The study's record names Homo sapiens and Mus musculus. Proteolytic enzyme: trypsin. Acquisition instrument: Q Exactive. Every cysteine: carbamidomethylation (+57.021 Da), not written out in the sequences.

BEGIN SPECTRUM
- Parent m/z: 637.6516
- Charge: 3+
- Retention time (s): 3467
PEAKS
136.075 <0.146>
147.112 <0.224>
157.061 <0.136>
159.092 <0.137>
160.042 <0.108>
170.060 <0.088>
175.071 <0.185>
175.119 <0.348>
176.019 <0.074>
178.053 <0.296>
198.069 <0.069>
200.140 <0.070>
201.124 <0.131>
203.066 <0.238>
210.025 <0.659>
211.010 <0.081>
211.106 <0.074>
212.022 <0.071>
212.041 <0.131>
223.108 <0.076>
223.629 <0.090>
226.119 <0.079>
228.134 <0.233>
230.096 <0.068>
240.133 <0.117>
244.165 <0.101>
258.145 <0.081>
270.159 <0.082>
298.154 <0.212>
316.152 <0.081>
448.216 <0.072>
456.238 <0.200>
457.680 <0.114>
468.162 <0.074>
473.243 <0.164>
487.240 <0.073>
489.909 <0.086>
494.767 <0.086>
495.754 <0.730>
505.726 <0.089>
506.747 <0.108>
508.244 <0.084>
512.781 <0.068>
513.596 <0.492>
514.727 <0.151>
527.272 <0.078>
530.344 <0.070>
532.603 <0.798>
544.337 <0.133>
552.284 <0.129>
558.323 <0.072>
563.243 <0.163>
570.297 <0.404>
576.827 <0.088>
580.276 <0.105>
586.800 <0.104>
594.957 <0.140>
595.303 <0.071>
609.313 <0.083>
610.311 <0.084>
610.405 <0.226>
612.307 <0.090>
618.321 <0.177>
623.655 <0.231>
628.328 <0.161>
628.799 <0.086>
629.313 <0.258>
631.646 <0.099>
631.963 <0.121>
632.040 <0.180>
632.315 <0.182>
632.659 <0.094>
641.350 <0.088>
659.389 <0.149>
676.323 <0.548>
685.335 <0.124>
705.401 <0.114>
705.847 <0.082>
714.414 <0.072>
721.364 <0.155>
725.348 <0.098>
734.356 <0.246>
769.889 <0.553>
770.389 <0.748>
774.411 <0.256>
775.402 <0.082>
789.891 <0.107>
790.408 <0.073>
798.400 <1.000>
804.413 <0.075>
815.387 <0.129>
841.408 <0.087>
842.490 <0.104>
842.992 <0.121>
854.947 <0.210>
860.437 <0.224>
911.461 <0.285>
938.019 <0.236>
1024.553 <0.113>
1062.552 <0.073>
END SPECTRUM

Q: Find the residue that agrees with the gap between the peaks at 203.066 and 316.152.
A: Observed difference: 113.086. Matching residue: leucine or isoleucine (L/I). Residue mass: 113.084.

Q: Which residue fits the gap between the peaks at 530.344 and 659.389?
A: Spacing 129.045 -> glutamate (E), residue mass 129.043.

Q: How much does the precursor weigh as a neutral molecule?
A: From (m/z − 1.00728) × 3 we get 1909.933 Da.

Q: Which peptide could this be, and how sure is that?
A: {"SDLGPCEKIHDENLRK": "99%"}

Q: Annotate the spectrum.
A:
147.112 y1
175.071 a2
200.140 y3-17^2
203.066 b2
316.152 b3
456.238 y7^2
512.781 y8^2
530.344 y4
532.603 y13^3
570.297 y14^3
576.827 y9^2
631.646 prec-18^3
641.350 y10^2
659.389 y5
721.364 y11^2
769.889 y12^2
770.389 y12^2 M+1
774.411 y6
789.891 y13-17^2
798.400 y13^2
854.947 y14^2
911.461 y7
1024.553 y8